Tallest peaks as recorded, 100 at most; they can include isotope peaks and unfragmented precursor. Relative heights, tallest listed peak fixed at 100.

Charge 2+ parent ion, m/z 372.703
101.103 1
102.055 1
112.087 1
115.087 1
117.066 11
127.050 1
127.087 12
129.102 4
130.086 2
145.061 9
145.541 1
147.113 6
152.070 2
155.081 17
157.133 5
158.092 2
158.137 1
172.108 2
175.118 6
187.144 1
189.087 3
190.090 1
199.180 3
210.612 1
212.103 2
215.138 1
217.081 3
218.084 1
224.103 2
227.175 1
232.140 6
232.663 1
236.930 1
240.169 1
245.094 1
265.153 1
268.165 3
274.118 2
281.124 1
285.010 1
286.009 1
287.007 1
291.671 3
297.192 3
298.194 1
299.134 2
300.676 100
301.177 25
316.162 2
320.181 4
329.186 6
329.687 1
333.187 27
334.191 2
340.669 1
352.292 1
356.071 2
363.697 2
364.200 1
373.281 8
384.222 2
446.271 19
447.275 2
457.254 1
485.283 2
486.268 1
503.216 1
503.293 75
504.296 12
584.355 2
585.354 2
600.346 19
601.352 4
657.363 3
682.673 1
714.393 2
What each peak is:
175.118: y1
232.140: y2
333.187: y3
446.271: y4
503.293: y5
600.346: y6
300.676: y6^2+
657.363: y7
329.186: y7^2+
145.061: b2
299.134: b4
158.092: y1-NH3
316.162: y3-NH3
485.283: y5-H2O
486.268: y5-NH3
291.671: y6-H2O^2+
320.181: y7-H2O^2+
127.050: b2-H2O
224.103: b3-H2O
281.124: b4-H2O
117.066: a2
363.697: p-H2O^2+
127.087: int. GP-CO
155.081: int. GP
187.144: int. LT-CO
212.103: int. GPG
215.138: int. LT
268.165: int. PGL
112.087: imm. R-NH3
301.177: y6^2+ isotope
329.687: y7^2+ isotope
334.191: y3 isotope
364.200: p-H2O^2+ isotope
447.275: y4 isotope
504.296: y5 isotope
601.352: y6 isotope
Interpretation: SGPGLTGR
Certainty: 98%
Modified residues: none | Theoretical neutral mass: 743.3926 Da | Share of listed intensity explained: 84% | Backbone bonds with an ion: 7 of 7 | Neutral mass: 743.391 Da | Order not fixed by the main ion series: none

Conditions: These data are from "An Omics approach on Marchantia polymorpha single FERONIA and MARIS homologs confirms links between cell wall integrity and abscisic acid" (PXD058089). The specimen is from Marchantia polymorpha. Sample details: run type: fraction series; material: thallus with rhizoids; pooled conditions: Tak-1, Tak-2, Mpfer-1, Mpmri-1; extract: strong cation exchange fractionation; fraction: SCX fraction 7. Peptides were produced with trypsin as the protease. The fragmentation method was HCD, and the measurements were made on Q Exactive Plus.